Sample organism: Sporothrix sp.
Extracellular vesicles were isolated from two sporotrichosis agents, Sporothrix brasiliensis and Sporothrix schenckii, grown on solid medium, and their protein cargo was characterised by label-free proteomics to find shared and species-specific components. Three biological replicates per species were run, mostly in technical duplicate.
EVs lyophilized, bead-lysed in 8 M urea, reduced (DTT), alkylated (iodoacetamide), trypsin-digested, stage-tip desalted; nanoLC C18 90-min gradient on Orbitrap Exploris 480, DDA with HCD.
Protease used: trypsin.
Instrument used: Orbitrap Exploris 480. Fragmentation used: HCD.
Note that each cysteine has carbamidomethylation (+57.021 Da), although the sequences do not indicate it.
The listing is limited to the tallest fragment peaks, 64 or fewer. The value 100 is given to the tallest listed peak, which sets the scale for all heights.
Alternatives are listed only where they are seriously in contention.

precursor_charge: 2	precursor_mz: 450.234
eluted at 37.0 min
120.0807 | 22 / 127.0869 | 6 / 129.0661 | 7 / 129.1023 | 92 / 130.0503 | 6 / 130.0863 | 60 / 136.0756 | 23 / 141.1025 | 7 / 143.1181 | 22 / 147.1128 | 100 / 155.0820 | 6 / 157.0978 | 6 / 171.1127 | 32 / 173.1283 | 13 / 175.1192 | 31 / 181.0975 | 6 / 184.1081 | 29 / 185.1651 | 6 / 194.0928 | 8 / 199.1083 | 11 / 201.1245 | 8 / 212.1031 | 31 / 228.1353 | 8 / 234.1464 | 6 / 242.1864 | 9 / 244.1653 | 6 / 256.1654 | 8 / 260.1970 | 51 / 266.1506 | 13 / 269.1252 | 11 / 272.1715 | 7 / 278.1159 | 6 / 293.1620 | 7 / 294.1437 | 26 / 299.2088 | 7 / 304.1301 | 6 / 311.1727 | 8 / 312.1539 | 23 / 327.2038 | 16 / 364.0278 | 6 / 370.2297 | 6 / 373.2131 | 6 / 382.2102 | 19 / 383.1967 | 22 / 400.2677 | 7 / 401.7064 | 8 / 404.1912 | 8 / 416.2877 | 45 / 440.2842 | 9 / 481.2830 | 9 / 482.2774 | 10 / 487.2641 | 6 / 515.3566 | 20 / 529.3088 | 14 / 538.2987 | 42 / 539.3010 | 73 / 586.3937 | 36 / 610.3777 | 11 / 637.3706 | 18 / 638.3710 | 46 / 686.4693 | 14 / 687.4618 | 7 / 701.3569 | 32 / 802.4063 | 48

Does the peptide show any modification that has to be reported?
The answer is no.

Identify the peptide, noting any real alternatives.
PTGDEKPR
P(correct): 99%
Could also be: n/a

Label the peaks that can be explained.
| m/z | ion |
|---|---|
| 175.1192 | y1 |
| 272.1715 | y2 |
| 400.2677 | y3 |
| 529.3088 | y4 |
| 701.3569 | y6 |
| 802.4063 | y7 |
| 401.7064 | y7++ |
| 199.1083 | b2 |
| 181.0975 | b2-H2O |
| 171.1127 | a2 |
| 228.1353 | a3 |

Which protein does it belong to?
Adenyl-nucleotide exchange factor sse1 (SSE1, A0ABP0B896, Sporothrix eucalyptigena), residues 188 to 195.